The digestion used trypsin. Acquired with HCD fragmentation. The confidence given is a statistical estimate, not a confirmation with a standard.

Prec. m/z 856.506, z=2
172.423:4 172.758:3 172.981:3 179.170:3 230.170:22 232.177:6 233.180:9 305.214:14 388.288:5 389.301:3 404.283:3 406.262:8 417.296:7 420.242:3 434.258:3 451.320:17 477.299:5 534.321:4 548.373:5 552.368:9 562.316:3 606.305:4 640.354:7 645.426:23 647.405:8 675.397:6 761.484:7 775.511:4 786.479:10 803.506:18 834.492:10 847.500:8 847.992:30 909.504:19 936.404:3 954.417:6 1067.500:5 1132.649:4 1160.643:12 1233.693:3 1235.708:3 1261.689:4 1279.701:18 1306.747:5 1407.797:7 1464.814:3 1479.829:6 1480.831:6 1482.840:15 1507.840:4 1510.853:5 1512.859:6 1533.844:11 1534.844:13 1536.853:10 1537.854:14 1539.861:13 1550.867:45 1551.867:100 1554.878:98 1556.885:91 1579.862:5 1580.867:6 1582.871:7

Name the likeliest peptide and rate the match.
(+304.21)-TAGLRPMETK(+304.21) (prob. 99%)

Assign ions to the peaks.
mz,ion
305.214,cleaved tag
406.262,b1
451.320,y1
477.299,b2
534.321,b3
552.368,y2
647.405,b4
775.511,a5
786.479,b5-NH3
803.506,b5
847.500,p-H2O(2+)
847.992,p-NH3(2+)
909.504,y5
1132.649,a8
1160.643,b8
1233.693,a9
1235.708,y8
1261.689,b9
1306.747,y9